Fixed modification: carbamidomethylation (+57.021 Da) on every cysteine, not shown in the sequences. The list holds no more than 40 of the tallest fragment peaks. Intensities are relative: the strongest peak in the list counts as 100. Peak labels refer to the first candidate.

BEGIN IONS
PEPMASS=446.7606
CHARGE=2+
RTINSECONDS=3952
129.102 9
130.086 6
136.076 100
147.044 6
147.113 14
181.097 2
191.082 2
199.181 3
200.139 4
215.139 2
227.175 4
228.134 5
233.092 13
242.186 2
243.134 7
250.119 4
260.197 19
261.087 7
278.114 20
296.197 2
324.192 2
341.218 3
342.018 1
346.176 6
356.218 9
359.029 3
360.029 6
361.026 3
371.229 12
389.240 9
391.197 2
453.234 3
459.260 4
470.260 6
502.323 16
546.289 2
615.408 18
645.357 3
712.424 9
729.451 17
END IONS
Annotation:
y1 +K 147.113
y2 +I 260.197
y3 +E 389.240
y4 +I 502.323
y5 +I 615.408
y6 +N 729.451
b2 +YN 278.114
b3 +I 391.197
y1-H2O 129.102
y1-NH3 130.086
y2-H2O 242.186
y3-H2O 371.229
y6-NH3 712.424
b2-NH3 261.087
a2 250.119
int II-CO 199.181
int NI-CO 200.139
int IE-CO 215.139
int II 227.175
int NI 228.134
int IE 243.134
int NII 341.218
int IIE 356.218
int NIIE 470.260
immonium Y 136.076
Suggested sequence: YNIIEIK
Estimated confidence: 0.99
Alternative assignments: nothing close
Formula: C42H69N9O12; Calculated monoisotopic mass: 891.5066 Da; Mass error: +0.1 ppm; Share of listed intensity explained: 85%; Bonds covered: 6 of 6; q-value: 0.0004; Precursor neutral mass: 891.507 Da

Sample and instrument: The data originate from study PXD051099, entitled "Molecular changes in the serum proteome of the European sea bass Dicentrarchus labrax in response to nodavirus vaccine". The analysed material came from Dicentrarchus labrax. Cleaved with trypsin. The mass spectrometer used for acquisition was Orbitrap Exploris 480.